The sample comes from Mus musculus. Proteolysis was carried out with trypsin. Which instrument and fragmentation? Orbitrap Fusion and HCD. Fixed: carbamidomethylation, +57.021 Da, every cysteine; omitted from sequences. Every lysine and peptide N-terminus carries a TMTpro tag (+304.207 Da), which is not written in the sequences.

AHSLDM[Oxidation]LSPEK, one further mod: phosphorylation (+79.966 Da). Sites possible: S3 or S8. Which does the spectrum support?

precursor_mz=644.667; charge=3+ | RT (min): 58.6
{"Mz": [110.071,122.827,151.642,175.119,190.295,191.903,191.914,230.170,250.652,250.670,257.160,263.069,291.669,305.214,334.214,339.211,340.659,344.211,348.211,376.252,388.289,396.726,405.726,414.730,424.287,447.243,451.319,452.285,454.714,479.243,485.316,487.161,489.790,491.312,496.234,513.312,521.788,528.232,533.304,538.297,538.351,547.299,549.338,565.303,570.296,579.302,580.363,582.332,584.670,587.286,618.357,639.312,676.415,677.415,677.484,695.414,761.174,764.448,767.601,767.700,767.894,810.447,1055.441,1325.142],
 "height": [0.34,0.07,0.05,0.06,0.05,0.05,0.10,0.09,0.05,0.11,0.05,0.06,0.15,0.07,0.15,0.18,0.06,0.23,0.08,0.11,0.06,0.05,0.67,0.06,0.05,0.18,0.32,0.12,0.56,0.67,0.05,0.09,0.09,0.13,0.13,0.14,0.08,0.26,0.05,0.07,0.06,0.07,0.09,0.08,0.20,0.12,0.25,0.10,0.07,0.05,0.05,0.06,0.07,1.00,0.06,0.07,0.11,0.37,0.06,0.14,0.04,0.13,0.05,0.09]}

The modified residue is S3: AHS[Phospho]LDM[Oxidation]LSPEK. Ion(s) b5²⁺ at 454.714, b6²⁺ at 528.232 and y4 at 764.448: match for S3, no match for S8.

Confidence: firm, 99%
Interpreted peaks: 110.071 = imm. H; 257.160 = b2²⁺; 263.069 = internal DM[Oxidation]; 291.669 = b3-H3PO4²⁺; 305.214 = cleaved tag; 339.211 = y3²⁺; 340.659 = b3²⁺; 348.211 = b4-H3PO4²⁺; 376.252 = b1; 405.726 = b5-H3PO4²⁺; 451.319 = y1; 454.714 = b5²⁺; 479.243 = b6-H3PO4²⁺; 485.316 = a2; 513.312 = b2; 528.232 = b6²⁺; 570.296 = y7²⁺; 579.302 = b8-H3PO4²⁺; 580.363 = y2; 582.332 = b3-H3PO4; 677.415 = y3; 695.414 = b4-H3PO4; 764.448 = y4; 810.447 = b5-H3PO4